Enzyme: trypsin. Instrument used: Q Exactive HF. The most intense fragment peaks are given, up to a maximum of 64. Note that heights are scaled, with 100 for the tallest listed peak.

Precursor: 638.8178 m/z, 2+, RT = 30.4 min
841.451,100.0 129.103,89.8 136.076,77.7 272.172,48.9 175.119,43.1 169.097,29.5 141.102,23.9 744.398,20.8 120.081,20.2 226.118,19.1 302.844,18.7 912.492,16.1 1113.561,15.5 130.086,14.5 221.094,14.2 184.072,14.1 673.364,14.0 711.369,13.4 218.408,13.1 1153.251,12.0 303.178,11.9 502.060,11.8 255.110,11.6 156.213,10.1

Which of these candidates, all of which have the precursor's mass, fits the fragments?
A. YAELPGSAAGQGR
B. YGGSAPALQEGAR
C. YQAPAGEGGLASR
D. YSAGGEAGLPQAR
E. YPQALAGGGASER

B, which is YGGSAPALQEGAR.

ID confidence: 0.99
Fragment assignments: imm. Y 136.076 | internal AP-CO 141.102 | internal AP 169.097 | y1 175.119 | b2 221.094 | y3 303.178 | y6 673.364 | y7 744.398 | y8 841.451 | y9 912.492 | y12 1113.561